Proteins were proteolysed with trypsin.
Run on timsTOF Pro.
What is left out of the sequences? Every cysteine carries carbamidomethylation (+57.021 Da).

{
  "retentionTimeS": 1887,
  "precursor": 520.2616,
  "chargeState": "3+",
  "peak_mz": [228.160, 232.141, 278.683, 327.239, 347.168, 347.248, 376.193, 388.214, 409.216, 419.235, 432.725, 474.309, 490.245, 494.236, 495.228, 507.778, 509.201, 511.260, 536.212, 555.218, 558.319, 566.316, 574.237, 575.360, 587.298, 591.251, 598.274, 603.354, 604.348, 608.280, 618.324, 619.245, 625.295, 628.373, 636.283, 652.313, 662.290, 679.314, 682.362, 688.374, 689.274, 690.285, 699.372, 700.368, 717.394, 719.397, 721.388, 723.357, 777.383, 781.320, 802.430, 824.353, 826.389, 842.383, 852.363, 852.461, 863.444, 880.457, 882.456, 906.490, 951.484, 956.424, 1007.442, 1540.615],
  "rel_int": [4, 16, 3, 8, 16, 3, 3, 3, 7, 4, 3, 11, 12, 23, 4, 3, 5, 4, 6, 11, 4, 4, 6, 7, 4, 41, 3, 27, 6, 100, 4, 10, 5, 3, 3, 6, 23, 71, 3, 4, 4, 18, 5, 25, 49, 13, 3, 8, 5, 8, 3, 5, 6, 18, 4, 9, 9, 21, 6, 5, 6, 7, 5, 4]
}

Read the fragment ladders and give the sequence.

For precursor m/z 520.2616 and charge 3+: neutral mass 1557.763 Da.

y fragments, read from the C-terminus, starting with one water and one proton (19.018):
y2 232.141: +213.123 = maybe G + R, or N + V; order not shown
y3 347.168: +115.027 = D
y4 494.236: +147.068 = F
y5 608.280: +114.044 = N
y6 679.314: +71.034 = A
y7 842.383: +163.069 = Y
y8 956.424: +114.041 = N
Intact peptide (MH+) less the final y ion: 602.35 = an open gap

Take a proton (1.007) as the start and read the b series from the N-terminus:
b ion 327.239: +326.232 = an open gap
b ion 474.309: +147.070 = F
b ion 603.354: +129.045 = E
b ion 717.394: +114.040 = N
b ion 880.457: +163.063 = Y

From these steps alone: {326.232}FENYANFD{213.123}.

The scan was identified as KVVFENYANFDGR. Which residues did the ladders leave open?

326.232 Da is KVV, whose residues add up to 326.232.
213.123 Da is GR, whose residues add up to 213.123.
Total: 1557.758 Da calculated, 1557.763 Da from the precursor.

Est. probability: 99%
Fragment matches:
  232.14 y(2)
  327.24 b(3)
  347.17 y(3)
  474.31 b(4)
  494.24 y(4)
  575.36 a(5)
  591.25 y(5)-NH3
  603.35 b(5)
  608.28 y(5)
  662.29 y(6)-NH3
  679.31 y(6)
  700.37 b(6)-NH3
  717.39 b(6)
  842.38 y(7)
  852.46 a(7)
  880.46 b(7)
  956.42 y(8)